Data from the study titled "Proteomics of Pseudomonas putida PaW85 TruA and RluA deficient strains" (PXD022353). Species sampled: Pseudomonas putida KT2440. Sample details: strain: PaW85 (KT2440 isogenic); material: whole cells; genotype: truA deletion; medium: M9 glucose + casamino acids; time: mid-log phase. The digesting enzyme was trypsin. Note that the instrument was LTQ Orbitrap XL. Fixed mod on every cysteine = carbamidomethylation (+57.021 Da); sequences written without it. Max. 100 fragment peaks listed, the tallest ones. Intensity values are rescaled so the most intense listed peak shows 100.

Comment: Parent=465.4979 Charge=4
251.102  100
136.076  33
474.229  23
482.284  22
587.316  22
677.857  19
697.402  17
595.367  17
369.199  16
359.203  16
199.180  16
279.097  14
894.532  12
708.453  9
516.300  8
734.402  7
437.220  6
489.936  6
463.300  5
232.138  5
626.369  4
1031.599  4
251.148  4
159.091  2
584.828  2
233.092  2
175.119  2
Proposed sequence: DYLLDAHHWLILHGR, very strong
Mods: none
Chemical formula: C87H127N25O21
Calculated mass: 1857.9638 Da
Intensity explained: 72%
Bond coverage: 12 of 14
From protein: Endonuclease III (nth, Q88NW2)
Location: 170-184
Organism: Pseudomonas putida
Precursor neutral mass: 1857.962 Da
Peak labels: imm. Y 136.076, imm. W 159.091, y1 175.119, y2 232.138, a2 251.102, internal-LH 251.148, b2 279.097, y3 369.199, y4 482.284, y12^3 489.936, y8^2 516.300, y9^2 584.828, y5 595.367, y11^2 677.857, y6 708.453, y12^2 734.402, y7 894.532, y8 1031.599